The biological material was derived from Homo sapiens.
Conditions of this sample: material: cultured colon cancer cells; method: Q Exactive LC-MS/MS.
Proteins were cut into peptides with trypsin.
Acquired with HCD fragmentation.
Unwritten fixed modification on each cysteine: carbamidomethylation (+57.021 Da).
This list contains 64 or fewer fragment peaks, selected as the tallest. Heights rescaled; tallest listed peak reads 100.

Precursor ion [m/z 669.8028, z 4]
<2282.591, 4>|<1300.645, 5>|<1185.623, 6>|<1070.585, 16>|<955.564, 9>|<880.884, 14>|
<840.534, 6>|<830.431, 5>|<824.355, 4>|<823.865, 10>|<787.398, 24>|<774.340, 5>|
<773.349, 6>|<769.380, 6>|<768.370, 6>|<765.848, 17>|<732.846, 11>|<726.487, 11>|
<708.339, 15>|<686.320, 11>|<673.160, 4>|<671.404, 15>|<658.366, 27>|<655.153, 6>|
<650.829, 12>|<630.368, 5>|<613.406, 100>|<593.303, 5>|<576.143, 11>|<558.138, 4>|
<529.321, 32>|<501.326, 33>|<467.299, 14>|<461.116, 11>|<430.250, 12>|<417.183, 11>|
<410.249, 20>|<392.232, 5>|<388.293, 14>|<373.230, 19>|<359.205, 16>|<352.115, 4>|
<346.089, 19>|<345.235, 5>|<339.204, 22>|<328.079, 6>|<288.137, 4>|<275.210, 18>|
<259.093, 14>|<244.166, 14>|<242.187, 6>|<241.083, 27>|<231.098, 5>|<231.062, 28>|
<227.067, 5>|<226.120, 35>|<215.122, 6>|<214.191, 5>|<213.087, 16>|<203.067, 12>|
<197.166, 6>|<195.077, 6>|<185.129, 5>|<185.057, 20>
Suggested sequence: KIMGVEEEDDDDDDDDNLPQLKK [very strong, 99%]
Modifications: none
Molecular formula: C109H174N28O48S
Monoisotopic mass: 2675.1756 Da
Mass error: +2.4 ppm
Protein's organism: Homo sapiens
Measured neutral mass: 2675.182 Da
Order taken from the database: K1-I2, P19-Q20
Labelled peaks: 275.21 [y(2) +KK]; 388.29 [y(3) +L]; 613.41 [y(5) +PQ]; 726.49 [y(6) +L]; 840.53 [y(7) +N]; 955.56 [y(8) +D]; 1070.59 [y(9) +D]; 1185.62 [y(10) +D]; 593.30 [y(10)++]; 1300.65 [y(11) +D]; 650.83 [y(11)++]; 708.34 [y(12)++ +D]; 765.85 [y(13)++ +D]; 880.88 [y(15)++ +DD]; 242.19 [b(2) +KI]; 373.23 [b(3) +M]; 430.25 [b(4) +G]; 529.32 [b(5) +V]; 658.37 [b(6) +E]; 787.40 [b(7) +E]; 214.19 [a(2)]; 345.24 [a(3)]; 501.33 [a(5)]; 630.37 [a(6)]; 203.07 [int DD-CO]; 226.12 [int PQ]; 231.06 [int DD]; 231.10 [int EE-CO]; 241.08 [int EE-H2O]; 259.09 [int EE]; 288.14 [int MGV]; 339.20 [int LPQ]; 346.09 [int DDD]; 417.18 [int MGVE]; 461.12 [int DDDD]; 467.30 [int PQLK]